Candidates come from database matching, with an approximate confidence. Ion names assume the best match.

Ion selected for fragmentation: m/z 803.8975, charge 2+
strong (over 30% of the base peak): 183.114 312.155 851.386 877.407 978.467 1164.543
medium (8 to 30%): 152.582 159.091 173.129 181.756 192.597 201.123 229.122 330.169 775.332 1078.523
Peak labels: 159.09: immonium W, 173.13: a2, 183.11: b2-H2O, 201.12: b2, 229.12: int. DL, 312.16: b3-H2O, 330.17: b3, 877.41: y8, 978.47: y9, 1164.54: y10
Ranking:
1. VTEIWTGEDLGC[Carbamidomethyl]VK (90%)
Elemental formula: C70H111N17O24S
Explained intensity: 78%
Backbone bonds with an ion: 5 of 13
Taxon: Aspergillus oryzae

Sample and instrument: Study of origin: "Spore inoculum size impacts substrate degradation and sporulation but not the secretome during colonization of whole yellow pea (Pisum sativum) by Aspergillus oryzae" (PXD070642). Species listed for the study: Lathyrus oleraceus and Aspergillus oryzae RIB40. Conditions of this sample: material: aqueous extract of colonized pea; time: 7 days; medium: whole yellow pea (solid-state fermentation). Proteins were digested with trypsin. Recorded on Orbitrap Exploris 480.